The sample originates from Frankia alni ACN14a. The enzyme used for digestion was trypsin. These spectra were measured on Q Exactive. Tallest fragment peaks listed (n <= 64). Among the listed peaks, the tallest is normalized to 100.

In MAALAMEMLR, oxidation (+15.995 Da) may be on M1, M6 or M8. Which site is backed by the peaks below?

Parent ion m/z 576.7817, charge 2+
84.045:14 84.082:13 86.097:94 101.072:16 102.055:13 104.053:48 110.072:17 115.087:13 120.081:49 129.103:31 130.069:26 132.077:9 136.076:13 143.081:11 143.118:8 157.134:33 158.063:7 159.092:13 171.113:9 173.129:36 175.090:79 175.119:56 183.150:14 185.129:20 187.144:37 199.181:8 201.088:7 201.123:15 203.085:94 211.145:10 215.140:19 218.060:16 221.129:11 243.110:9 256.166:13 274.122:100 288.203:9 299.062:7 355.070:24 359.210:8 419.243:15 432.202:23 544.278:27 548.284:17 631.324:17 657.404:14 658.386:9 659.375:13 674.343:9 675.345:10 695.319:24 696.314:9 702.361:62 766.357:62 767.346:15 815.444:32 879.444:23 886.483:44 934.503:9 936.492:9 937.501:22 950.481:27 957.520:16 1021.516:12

Checked against y3 at 419.243 and y4 at 548.284: M6 fits, no fit for M8. M6 accounts for b2 at 203.085, b3 at 274.122 and y6 at 766.357, which M1 cannot do. So it is M6: MAALAM[Oxidation]EMLR.

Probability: 99%
Peaks accounted for:
m/z 175.12: y1
m/z 288.20: y2
m/z 419.24: y3
m/z 548.28: y4
m/z 695.32: y5
m/z 766.36: y6
m/z 879.44: y7
m/z 950.48: y8
m/z 1021.52: y9
m/z 203.09: b2
m/z 274.12: b3
m/z 631.32: y5-CH4SO
m/z 702.36: y6-CH4SO
m/z 815.44: y7-CH4SO
m/z 886.48: y8-CH4SO
m/z 957.52: y9-CH4SO
m/z 175.09: a2
m/z 115.09: int. AA-CO
m/z 143.08: int. AA
m/z 157.13: int. AL-CO
m/z 185.13: int. AL
m/z 256.17: int. AAL
m/z 84.05: imm. E-H2O
m/z 86.10: imm. L/I
m/z 102.06: imm. E
m/z 104.05: imm. M